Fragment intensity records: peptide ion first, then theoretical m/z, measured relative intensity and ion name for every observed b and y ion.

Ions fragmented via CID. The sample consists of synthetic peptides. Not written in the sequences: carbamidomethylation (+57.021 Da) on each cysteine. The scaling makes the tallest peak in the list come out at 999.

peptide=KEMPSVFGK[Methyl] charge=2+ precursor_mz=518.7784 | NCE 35
161.128,10 <y1>
218.150,50 <y2>
258.145,70 <b2>
324.689,30 <y6++>
365.218,60 <y3>
389.185,200 <b3>
390.210,50 <y7++>
454.731,10 <y8++>
464.287,20 <y4>
486.238,60 <b4>
551.319,40 <y5>
648.372,909 <y6>
672.339,20 <b6>
779.412,869 <y7>
819.407,30 <b7>
876.428,20 <b8>
908.455,999 <y8>

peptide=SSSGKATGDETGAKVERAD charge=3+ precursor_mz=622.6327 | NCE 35
359.198,70 <y6++>
361.183,60 <y3>
394.717,40 <y7++>
423.227,80 <y8++>
447.220,40 <b5>
473.751,410 <y9++>
490.226,170 <y4>
511.225,50 <b11++>
518.257,60 <b6>
538.273,250 <y10++>
539.736,30 <b12++>
575.255,40 <b13++>
589.294,430 <y5>
595.786,70 <y11++>
674.821,490 <y13++>
676.326,10 <b8>
688.836,30 <b15++>
710.339,999 <y14++>
717.389,170 <y6>
753.358,50 <b16++>
774.387,140 <y15++>
788.426,60 <y7>
791.353,130 <b9>
802.897,190 <y16++>
831.408,30 <b17++>
845.448,120 <y8>
846.413,260 <y17++>
866.927,20 <b18++>
889.929,20 <y18++>
920.396,100 <b10>
946.495,40 <y9>
1021.443,20 <b11>
1075.538,20 <y10>
1078.465,20 <b12>
1149.502,60 <b13>

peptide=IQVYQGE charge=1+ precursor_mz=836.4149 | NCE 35
242.150,110 <b2>
333.140,210 <y3>
341.218,310 <b3>
496.204,579 <y4>
504.282,549 <b4>
595.272,659 <y5>
632.340,999 <b5>
689.362,490 <b6>
723.331,70 <y6>

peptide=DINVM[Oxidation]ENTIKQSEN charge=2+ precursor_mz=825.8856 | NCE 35
262.103,20 <y2>
343.161,100 <b3>
349.135,40 <y3>
442.230,130 <b4>
477.194,110 <y4>
587.792,509 <b10++>
589.265,190 <b5>
605.289,999 <y5>
651.822,220 <b11++>
654.809,50 <y11++>
695.338,370 <b12++>
711.830,330 <y12++>
718.373,220 <y6>
759.859,629 <b13++>
768.372,350 <y13++>
832.351,40 <b7>
933.398,210 <b8>
1046.482,999 <b9>
1062.506,90 <y9>
1174.577,170 <b10>
1209.542,170 <y10>
1302.636,230 <b11>
1308.610,40 <y11>
1389.668,120 <b12>
1422.653,10 <y12>

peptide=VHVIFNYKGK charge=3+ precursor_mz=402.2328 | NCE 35
147.113,28 <y1>
204.134,42 <y2>
237.135,707 <b2>
248.150,28 <y4++>
305.171,42 <y5++>
332.229,69 <y3>
336.203,222 <b3>
378.706,139 <y6++>
435.248,236 <y7++>
449.287,153 <b4>
484.782,999 <y8++>
495.293,153 <y4>
529.793,42 <b9++>
553.311,319 <y9++>
596.355,69 <b5>
609.336,153 <y5>
710.398,42 <b6>
756.404,305 <y6>
869.488,28 <y7>

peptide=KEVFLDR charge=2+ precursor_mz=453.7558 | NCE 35
175.119,193 <y1>
258.145,48 <b2>
290.146,48 <y2>
357.213,97 <b3>
403.230,113 <y3>
504.282,32 <b4>
550.298,370 <y4>
617.366,32 <b5>
649.367,838 <y5>
732.393,177 <b6>
778.409,999 <y6>

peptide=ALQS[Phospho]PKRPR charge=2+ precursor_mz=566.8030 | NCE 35
175.119,60 <y1>
272.172,999 <y2>
313.187,20 <b3>
327.214,210 <y5++>
410.713,70 <y6++>
428.273,260 <y3>
431.221,20 <b7++>
474.742,90 <y7++>
479.747,50 <b8++>
480.185,50 <b4>
531.284,90 <y8++>
556.368,40 <y4>
653.421,380 <y5>
705.333,180 <b6>
820.419,50 <y6>
861.434,140 <b7>
958.487,30 <b8>

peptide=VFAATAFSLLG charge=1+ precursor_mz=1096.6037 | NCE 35
561.303,40 <b6>
607.345,10 <y6>
708.372,60 <b7>
795.404,50 <b8>
850.467,10 <y9>
908.488,360 <b9>
1021.572,999 <b10>

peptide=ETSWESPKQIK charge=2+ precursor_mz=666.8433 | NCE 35
260.197,37 <y2>
318.130,74 <b3>
388.255,74 <y3>
415.243,37 <y7++>
504.209,74 <b4>
508.282,222 <y8++>
516.350,148 <y4>
551.798,481 <y9++>
593.791,222 <b10++>
602.322,999 <y10++>
613.403,407 <y5>
633.251,111 <b5>
700.435,666 <y6>
829.478,481 <y7>
945.431,37 <b8>
1015.557,185 <y8>
1073.490,111 <b9>
1102.589,74 <y9>
1186.574,222 <b10>

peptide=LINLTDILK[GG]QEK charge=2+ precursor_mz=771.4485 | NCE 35
227.175,30 <b2>
276.155,40 <y2>
341.218,330 <b3>
404.214,240 <y3>
454.302,140 <b4>
494.277,20 <y7++>
544.801,70 <y8++>
555.350,120 <b5>
569.845,30 <b9++>
601.343,90 <y9++>
633.874,70 <b10++>
646.352,769 <y4>
658.364,999 <y10++>
670.377,240 <b6>
698.396,40 <b11++>
714.906,470 <y11++>
759.436,649 <y5>
783.461,170 <b7>
872.520,270 <y6>
896.545,260 <b8>
987.547,689 <y7>
1088.595,959 <y8>
1138.683,250 <b9>
1201.679,230 <y9>
1266.742,80 <b10>
1315.722,210 <y10>
1395.784,120 <b11>

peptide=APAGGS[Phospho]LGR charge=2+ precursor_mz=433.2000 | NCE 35
169.097,130 <b2>
175.119,40 <y1>
232.140,30 <y2>
240.134,80 <b3>
256.615,30 <y4++>
297.156,40 <b4>
313.637,20 <y6++>
345.224,80 <y3>
349.155,400 <y7++>
354.177,30 <b5>
397.681,999 <y8++>
512.223,40 <y4>
521.176,20 <b6>
569.244,50 <y5>
626.266,210 <y6>
697.303,330 <y7>
794.356,20 <y8>

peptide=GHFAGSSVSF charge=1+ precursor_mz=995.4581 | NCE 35
342.156,51 <b3>
413.193,72 <b4>
470.215,113 <b5>
557.247,227 <b6>
583.272,21 <y6>
644.279,155 <b7>
654.309,93 <y7>
743.347,999 <b8>
801.378,247 <y8>
830.379,968 <b9>
938.437,21 <y9>